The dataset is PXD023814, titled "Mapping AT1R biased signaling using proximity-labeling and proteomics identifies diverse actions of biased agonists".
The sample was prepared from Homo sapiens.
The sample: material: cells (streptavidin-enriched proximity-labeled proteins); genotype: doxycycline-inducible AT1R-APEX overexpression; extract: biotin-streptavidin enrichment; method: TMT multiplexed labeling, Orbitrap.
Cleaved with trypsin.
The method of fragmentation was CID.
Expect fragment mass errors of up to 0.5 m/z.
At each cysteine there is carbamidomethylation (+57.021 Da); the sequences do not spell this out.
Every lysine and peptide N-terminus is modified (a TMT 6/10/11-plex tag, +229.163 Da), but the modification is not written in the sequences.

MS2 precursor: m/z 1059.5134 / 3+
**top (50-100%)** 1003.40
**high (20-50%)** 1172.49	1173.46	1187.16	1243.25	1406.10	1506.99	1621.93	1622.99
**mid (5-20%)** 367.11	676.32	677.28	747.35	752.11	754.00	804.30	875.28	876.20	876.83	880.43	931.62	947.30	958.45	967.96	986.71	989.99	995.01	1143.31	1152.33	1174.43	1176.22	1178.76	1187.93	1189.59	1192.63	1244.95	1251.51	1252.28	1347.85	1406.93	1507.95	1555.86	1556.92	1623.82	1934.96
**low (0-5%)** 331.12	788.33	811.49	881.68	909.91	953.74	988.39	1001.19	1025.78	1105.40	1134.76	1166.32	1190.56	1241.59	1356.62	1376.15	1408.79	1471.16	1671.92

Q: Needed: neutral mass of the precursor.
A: Applying (m/z − 1.00728) × 3 yields 3175.518 Da.

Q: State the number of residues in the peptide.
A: It contains 28 residues.

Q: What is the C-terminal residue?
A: It is asparagine (N).

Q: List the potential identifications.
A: TPSTMENDSSNLDPSQAPSLAQPLVFSN
Confidence: 99%

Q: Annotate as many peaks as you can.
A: [(331.12, "b(1)"), (367.11, "y(3)"), (676.32, "y(6)"), (747.35, "b(5)"), (754.00, "b(12)++"), (804.30, "y(7)"), (875.28, "y(8)"), (958.45, "b(16)-H2O++"), (988.39, "y(9)"), (1003.40, "b(17)++"), (1105.40, "b(8)"), (1172.49, "y(11)"), (1173.46, "y(11) 13C"), (1187.16, "b(21)++"), (1192.63, "b(9)"), (1251.51, "b(22)++ or a(10)"), (1406.10, "b(25)++"), (1555.86, "y(15)"), (1556.92, "y(15) 13C"), (1621.93, "b(13)"), (1622.99, "b(13) 13C")]

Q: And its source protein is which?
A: Ubiquitin-associated protein 2-like (UBAP2L, Q14157), residues 291 to 318.

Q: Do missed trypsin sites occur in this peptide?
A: No, none.